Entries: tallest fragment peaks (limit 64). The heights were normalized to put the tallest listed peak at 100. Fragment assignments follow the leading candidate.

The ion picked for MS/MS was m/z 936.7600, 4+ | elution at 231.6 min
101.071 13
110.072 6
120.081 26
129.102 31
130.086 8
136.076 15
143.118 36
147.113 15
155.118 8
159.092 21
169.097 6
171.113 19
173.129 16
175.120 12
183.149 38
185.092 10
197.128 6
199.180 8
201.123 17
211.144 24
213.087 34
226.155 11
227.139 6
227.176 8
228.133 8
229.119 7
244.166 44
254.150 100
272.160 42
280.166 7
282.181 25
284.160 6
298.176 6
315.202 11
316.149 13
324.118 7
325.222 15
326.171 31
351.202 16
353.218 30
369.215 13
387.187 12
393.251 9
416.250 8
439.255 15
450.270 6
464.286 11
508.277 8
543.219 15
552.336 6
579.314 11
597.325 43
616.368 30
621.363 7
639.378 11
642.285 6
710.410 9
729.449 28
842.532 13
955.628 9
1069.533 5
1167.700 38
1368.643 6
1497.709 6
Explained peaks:
- 254.150: b3-H2O
- 244.166: y2
- 597.325: internal PIASID
- 272.160: b3
- 1167.700: y11
- 183.149: internal PI-CO
- 143.118: a2
- 213.087: internal PD
- 326.171: internal DIP
- 129.102: y1-H2O
- 353.218: b4-H2O
- 616.368: y6
- 729.449: y7
- 282.181: internal PIA
- 211.144: internal PI
- 159.092: Imm-W
- 171.113: b2
- 201.123: internal TV
- 173.129: internal TV-CO
- 439.255: internal IDIP
- 543.219: internal PSGWD
- 147.113: y1
- 369.215: internal PIAS
- 316.149: internal SID
- 842.532: y8
- 101.071: Imm-Q
- 387.187: internal ASID
- 315.202: y3
- 226.155: y2-H2O
- 639.378: y12-H2O(2+)
- 185.092: internal PS
- 199.180: internal LL-CO
- 130.086: y1-NH3
- 416.250: y4
- 228.133: internal GGI
- 227.176: internal LL
- 229.119: internal ID
- 552.336: internal PDLLI
- 298.176: y3-NH3
- 642.285: internal PSGWDV
- 450.270: b5-H2O
- 227.139: y2-NH3
- 169.097: internal AP
- 197.128: internal VP
Match: GLTVPIASIDIPSGWDVEKGN[+0.9840]AGGIQPDLLISLTAPK - possible, 50%; GLTVPIASIDIPSGWDVEKGNAGGIQ[+0.9840]PDLLISLTAPK - unlikely, 20%; GLTVPIASIDIPSGWDVEKGNAGGIQPDLLISLTAPK as its M+1 isotope - unlikely, 15%
Species: Homo sapiens

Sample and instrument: The origin of the sample is Homo sapiens. Sample details: strain: HUVEC (primary human umbilical vein endothelial cells); material: endothelial cells; treatment: interleukin 1-beta; extract: cytoplasmic fraction; method: Q Exactive, data-dependent acquisition, label-free. Protein digestion was performed with trypsin. The fragmentation method was HCD.